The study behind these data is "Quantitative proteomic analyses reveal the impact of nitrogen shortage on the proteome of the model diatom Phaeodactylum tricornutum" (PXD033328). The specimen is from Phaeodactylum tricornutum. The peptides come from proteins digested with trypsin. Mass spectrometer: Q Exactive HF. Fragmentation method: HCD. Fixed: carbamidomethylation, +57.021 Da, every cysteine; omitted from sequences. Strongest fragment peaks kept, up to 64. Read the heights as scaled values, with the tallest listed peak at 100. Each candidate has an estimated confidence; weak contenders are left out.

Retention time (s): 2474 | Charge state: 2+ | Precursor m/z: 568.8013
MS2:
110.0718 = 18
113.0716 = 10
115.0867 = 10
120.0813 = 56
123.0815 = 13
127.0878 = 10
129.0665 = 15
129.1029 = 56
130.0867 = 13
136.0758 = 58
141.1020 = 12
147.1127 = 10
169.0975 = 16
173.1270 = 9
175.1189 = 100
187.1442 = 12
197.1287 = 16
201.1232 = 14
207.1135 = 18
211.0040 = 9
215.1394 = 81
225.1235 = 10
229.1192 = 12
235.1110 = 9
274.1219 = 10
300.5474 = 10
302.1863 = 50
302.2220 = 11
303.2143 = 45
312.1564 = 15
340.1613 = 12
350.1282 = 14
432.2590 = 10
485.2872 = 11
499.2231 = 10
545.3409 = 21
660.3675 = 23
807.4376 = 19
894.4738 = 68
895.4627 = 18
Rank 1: EISFDLEKR - 99%
Theoretical neutral mass: 1135.5873 Da
Intensity explained: 52%
Cleavages seen: 7 of 8
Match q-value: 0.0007
Taxon: Phaeodactylum tricornutum
Residues whose order the peaks leave open: E1-I2
Marked peaks: F immonium 120.08 | int. IS-CO 173.13 | y1 175.12 | int. IS 201.12 | a2 215.14 | b2-H2O 225.12 | int. DL 229.12 | y2 303.21 | b3-H2O 312.16 | y3 432.26 | y4 545.34 | y5 660.37 | y6 807.44 | y7 894.47